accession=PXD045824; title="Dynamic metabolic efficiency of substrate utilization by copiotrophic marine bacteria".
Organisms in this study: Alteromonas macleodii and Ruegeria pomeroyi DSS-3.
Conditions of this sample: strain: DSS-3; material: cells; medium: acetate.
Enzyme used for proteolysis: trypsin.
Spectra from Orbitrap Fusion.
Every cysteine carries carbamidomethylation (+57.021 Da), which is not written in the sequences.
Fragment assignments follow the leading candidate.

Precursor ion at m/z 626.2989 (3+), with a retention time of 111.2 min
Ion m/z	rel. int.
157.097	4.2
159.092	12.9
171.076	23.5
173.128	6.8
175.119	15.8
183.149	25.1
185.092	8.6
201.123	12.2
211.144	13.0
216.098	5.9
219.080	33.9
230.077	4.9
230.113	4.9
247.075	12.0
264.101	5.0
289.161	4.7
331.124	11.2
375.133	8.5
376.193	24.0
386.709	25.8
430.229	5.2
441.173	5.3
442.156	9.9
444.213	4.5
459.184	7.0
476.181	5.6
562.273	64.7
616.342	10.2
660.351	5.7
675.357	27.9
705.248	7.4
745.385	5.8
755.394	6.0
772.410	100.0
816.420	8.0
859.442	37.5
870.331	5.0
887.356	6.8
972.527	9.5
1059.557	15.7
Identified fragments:
y1 +R	175.119
y2 +N	289.161
y3 +S	376.193
y4 +W	562.273
y5 +L	675.357
y6 +P	772.410
y6^2	386.709
y7 +S	859.442
y7^2	430.229
y8 +L	972.527
y9 +S	1059.557
b2 +DM	247.075
b3 +Q	375.133
b4 +T	476.181
b6 +ND	705.248
b8-18	887.356
a2	219.080
internal SP-28	157.097
internal LS-28	173.128
internal PL-28	183.149
internal SP	185.092
internal LS	201.123
internal PL	211.144
internal TN	216.098
internal ND	230.077
internal QT	230.113
internal TND	331.124
internal QTND	459.184
W immonium	159.092
Potential peptides:
1. DMQTNDLSLSPLWSNR, 99%
PTMs: none | Chemical formula: C79H125N23O28S | Bond coverage: 13 of 15 | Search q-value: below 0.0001 | Species: Ruegeria pomeroyi | Order not fixed by the main ion series: D1-M2, N5-D6